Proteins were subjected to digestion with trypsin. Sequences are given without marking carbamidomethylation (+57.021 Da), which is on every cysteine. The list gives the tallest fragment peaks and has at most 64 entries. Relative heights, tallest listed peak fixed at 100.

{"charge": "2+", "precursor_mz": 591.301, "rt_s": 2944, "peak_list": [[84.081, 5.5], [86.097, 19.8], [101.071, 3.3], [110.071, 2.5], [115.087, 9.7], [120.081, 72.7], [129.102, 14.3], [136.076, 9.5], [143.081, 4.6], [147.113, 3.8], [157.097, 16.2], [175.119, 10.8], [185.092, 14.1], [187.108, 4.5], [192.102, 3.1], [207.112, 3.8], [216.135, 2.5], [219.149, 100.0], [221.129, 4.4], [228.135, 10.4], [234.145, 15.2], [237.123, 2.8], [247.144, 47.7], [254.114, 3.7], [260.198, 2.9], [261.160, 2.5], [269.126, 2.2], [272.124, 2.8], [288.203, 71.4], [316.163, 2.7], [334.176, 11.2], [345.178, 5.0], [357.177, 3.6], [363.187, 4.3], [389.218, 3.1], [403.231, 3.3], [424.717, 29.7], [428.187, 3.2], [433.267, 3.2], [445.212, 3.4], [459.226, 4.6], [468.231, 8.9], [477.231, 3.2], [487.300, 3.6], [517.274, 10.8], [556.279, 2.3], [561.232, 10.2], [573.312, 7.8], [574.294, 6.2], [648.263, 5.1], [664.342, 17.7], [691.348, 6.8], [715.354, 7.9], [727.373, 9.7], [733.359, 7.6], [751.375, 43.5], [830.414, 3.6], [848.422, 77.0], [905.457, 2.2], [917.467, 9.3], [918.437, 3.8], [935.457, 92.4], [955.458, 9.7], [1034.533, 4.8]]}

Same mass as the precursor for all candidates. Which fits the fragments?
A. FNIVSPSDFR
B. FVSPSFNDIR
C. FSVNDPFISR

B, peptide FVSPSFNDIR. How many b and y ions does each candidate match? 2 for A, 13 for B and 5 for C.

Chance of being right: 99%
Annotated peaks:
a2+: 219.149
y8+: 935.457
y7+: 848.422
immonium F: 120.081
y2+: 288.203
b2+: 247.144
y6+: 751.375
y7++: 424.717
immonium L/I: 86.097
y5+: 664.342
int(SP-CO): 157.097
int(SP): 185.092
b3+: 334.176
y1+: 175.119
y4+: 517.274
int(PSFND): 561.232
y8++: 468.231
y6-H2O+: 733.359
y9+: 1034.533
y8-H2O++: 459.226
int(VS): 187.108
y8-NH3+: 918.437
int(SPS-H2O): 254.114
y7-H2O+: 830.414
y3+: 403.231
int(SPS): 272.124
b3-H2O+: 316.163